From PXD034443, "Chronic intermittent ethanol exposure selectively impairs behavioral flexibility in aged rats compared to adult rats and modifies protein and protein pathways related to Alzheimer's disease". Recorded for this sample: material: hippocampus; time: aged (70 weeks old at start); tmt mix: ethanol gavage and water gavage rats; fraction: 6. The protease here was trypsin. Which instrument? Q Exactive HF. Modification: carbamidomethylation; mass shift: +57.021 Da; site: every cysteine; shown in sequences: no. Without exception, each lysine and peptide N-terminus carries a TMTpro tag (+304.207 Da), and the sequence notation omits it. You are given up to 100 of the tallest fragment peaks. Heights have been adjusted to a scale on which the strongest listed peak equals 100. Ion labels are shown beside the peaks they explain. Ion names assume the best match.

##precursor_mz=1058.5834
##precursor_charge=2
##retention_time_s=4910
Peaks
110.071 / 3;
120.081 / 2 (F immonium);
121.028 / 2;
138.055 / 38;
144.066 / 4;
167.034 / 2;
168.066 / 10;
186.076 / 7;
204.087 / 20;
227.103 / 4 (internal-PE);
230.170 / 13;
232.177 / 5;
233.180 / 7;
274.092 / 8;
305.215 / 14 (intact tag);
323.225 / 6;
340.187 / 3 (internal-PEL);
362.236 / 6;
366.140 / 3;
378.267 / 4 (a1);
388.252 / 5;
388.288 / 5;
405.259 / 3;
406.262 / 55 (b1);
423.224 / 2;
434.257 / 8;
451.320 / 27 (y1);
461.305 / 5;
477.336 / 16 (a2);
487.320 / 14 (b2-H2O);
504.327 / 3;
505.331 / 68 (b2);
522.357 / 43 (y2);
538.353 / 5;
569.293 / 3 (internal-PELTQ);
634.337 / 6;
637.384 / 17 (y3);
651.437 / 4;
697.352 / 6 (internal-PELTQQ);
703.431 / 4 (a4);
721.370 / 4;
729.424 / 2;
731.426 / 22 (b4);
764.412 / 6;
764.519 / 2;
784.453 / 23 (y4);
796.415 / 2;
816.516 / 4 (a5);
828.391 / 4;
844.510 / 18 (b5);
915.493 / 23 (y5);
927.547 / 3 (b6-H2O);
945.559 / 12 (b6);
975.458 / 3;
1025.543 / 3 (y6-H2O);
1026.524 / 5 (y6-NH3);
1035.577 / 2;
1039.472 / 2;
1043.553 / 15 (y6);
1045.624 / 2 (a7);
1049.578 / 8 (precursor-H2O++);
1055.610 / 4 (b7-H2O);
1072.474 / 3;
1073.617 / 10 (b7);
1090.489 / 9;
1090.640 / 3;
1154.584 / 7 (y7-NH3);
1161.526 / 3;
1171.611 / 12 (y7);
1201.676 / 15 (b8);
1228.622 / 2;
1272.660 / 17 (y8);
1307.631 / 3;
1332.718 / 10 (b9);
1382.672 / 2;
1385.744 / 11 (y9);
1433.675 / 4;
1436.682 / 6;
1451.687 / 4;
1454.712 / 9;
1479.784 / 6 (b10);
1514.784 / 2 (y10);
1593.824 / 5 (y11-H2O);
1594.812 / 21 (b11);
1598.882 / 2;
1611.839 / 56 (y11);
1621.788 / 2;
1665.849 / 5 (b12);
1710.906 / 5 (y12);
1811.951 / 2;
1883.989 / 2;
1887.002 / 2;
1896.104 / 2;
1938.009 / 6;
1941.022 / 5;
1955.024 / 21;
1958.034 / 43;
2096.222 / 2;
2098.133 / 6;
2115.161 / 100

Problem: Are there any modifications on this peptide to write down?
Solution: The answer is no.

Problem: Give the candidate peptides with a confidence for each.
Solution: TVPELTQQMFDAK
Probability: 99%

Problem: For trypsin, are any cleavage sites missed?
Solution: None were missed.

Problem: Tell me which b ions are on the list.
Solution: b1, b2, b4, b5, b6, b7, b8, b9, b10, b11 and b12.

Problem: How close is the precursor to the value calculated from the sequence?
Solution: Compared with the calculated m/z (1058.5838), the error amounts to -0.4 ppm.

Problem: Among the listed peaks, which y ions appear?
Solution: y1, y2, y3, y4, y5, y6, y7, y8, y9, y10, y11 and y12.